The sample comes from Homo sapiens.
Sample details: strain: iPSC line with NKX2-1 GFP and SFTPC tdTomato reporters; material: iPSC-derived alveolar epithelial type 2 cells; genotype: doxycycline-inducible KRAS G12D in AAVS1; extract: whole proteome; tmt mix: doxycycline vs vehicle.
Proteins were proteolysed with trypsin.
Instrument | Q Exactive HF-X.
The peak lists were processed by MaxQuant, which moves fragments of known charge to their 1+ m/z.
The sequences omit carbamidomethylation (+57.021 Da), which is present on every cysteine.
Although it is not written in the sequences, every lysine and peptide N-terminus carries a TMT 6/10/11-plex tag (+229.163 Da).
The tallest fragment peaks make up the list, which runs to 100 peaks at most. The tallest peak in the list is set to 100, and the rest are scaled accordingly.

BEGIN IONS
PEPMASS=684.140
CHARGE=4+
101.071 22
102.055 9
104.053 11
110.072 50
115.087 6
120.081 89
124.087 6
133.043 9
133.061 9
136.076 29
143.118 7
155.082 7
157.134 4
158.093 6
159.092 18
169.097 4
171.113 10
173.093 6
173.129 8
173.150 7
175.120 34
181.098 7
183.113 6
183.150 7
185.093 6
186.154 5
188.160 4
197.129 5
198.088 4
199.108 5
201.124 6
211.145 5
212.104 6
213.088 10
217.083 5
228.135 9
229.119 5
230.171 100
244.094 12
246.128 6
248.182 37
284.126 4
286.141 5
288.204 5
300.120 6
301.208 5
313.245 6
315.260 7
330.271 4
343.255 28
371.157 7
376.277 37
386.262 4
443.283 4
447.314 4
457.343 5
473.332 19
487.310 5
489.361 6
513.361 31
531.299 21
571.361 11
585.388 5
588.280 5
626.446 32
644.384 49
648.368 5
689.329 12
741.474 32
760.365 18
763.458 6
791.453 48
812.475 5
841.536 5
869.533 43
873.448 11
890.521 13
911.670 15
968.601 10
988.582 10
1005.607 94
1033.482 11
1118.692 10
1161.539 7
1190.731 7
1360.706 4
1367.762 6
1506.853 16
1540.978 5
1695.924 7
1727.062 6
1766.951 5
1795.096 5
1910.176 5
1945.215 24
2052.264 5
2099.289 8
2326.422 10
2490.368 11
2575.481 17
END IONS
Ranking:
- IIGLDQVAGMSETALPGAFKTR	0.90
PTMs: only the fixed ones
Chemical formula: C116[13C]8H207N29[15N]2O35S
Theoretical neutral mass: 2732.5301 Da
Explained intensity: 43%
Protein's organism: Homo sapiens
Matched peaks: imm Q at 101.071; imm E at 102.055; imm M at 104.053; imm F at 120.081; y1-NH3 at 158.093; y1 at 175.120; int(VAG) at 228.135; intact tag at 230.171; int(GLD) at 286.141; a1 at 315.260; b1 at 343.255; b3 at 513.361; b4 at 626.446; b5 at 741.474; a6 at 841.536; b6 at 869.533; b7 at 968.601; y7-NH3 at 988.582; y7 at 1005.607; y8 at 1118.692; y12 at 1506.853